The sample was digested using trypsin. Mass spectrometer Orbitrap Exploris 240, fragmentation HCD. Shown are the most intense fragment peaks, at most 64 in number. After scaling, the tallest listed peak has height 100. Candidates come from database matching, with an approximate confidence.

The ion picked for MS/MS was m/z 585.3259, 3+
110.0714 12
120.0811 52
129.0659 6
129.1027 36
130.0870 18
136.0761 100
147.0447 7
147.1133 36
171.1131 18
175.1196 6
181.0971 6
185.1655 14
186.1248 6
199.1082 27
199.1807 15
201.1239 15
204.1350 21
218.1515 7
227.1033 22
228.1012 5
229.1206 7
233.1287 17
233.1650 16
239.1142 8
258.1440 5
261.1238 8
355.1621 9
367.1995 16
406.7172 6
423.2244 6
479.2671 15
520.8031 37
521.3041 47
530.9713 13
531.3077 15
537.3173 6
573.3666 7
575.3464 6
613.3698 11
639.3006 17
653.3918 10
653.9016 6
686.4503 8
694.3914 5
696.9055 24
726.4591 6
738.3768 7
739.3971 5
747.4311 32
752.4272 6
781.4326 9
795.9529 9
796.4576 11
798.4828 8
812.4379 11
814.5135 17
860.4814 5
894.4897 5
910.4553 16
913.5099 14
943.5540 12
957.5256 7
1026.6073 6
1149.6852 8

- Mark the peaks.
  120.0811 -> imm. F; 129.1027 -> y(1)-H2O; 130.0870 -> y(1)-NH3; 136.0761 -> imm. Y; 147.1133 -> y(1); 186.1248 -> y(2)-H2O; 204.1350 -> y(2); 233.1287 -> a(2); 261.1238 -> b(2); 367.1995 -> y(3); 530.9713 -> y(15)+++; 531.3077 -> y(15)+++ 13C; 575.3464 -> y(10)++; 653.3918 -> y(12)++; 694.3914 -> b(13)++; 696.9055 -> y(13)++; 747.4311 -> y(14)++; 781.4326 -> y(7); 795.9529 -> y(15)++; 796.4576 -> y(15)++ 13C; 1149.6852 -> y(10)

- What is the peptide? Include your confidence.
  YPTSGVVLRPGFIYGK, confident, 99%